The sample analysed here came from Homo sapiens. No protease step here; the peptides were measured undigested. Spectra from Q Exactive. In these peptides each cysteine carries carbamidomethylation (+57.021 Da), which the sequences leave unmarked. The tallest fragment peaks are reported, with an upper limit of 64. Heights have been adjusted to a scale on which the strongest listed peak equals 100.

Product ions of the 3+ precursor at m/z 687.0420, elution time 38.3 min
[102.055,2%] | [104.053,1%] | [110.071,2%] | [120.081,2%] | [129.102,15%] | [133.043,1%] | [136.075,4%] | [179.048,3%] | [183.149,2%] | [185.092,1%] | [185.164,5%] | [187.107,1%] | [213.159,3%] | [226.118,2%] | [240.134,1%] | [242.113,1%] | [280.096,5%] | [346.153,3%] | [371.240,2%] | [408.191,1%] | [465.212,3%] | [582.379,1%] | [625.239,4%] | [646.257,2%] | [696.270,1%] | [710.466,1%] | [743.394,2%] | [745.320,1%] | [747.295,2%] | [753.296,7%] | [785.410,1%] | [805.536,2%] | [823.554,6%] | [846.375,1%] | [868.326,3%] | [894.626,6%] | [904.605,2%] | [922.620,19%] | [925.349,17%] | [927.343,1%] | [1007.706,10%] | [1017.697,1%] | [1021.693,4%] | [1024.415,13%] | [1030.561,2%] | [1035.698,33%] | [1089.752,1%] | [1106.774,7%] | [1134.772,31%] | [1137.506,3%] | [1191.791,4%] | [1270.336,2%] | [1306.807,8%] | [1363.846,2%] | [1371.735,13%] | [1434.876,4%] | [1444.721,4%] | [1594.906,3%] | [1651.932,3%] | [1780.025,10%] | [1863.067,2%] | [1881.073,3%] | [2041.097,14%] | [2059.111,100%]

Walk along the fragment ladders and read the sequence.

For precursor m/z 687.0420 and charge 3+: neutral mass 2058.104 Da.

The y series is read from the C-terminus and starts from water plus a proton (19.018):
y1 179.048: +160.030 = C(+57.02)
y2 280.096: +101.048 = T
y3 408.191: +128.095 = K
y4 465.212: +57.021 = G
y5 625.239: +160.027 = C(+57.02)
y(n) 753.296: +128.057 = possibly Q, or A + G (order not shown)
y(n) 868.326: +115.030 = D
y(n) 925.349: +57.023 = G
y(n) 1024.415: +99.066 = V
y(n) 1137.506: +113.091 = L/I
MH+ minus the last y ion: 921.61 = unidentified residues

b-ion series, N-terminus onward, starting at 1.007 (a proton):
b2 185.092: +184.085 = possibly P + S (order not shown)
b(n) 710.466: +525.374 = unidentified residues
b(n) 823.554: +113.088 = L/I
b(n) 922.620: +99.066 = V
b(n) 1035.698: +113.078 = L/I
b(n) 1134.772: +99.074 = V
b(n) 1191.791: +57.019 = G
b(n) 1306.807: +115.016 = D
b(n) 1363.846: +57.039 = G
b(n) 1434.876: +71.030 = A
b(n) 1594.906: +160.030 = C(+57.02)
b(n) 1651.932: +57.026 = G
b(n) 1780.025: +128.093 = K
b(n) 1881.073: +101.048 = T
Between the last b ion and the whole peptide (MH+ - H2O): 160.03 = C(+57.02)

Putting the steps together: <gap 184.085><gap 525.374>LVLVGDGACGKTC. This is not a full sequence. I and L are not distinguished.

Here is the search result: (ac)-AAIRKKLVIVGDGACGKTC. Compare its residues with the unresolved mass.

(ac)-AA accounts for the 184.085 gap (calc. 184.085).
IRKK accounts for the 525.374 gap (calc. 525.375).
Its calculated mass is 2058.108 Da, and the precursor gives 2058.104.

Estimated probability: 0.99
Interpreted peaks:
2059.111  p
1035.698  b9
1134.772  b10
922.620  b8
925.349  y9
1024.415  y10
1780.025  b17
1007.706  a9
1306.807  b12
753.296  y7
1106.774  a10
894.626  a8
823.554  b7
280.096  y2
185.164  internal-LV-CO
1434.876  b14
625.239  y5
1191.791  b11
1881.073  b18
868.326  y8
465.212  y4
1594.906  b15
179.048  y1
1137.506  y11
213.159  internal-LV
1651.932  b16
346.153  internal-CGK
805.536  b7-H2O
904.605  b8-H2O
1363.846  b13
1863.067  b18-H2O
710.466  b6
185.092  b2
408.191  y3
133.043  C(cam) immonium
1017.697  b9-H2O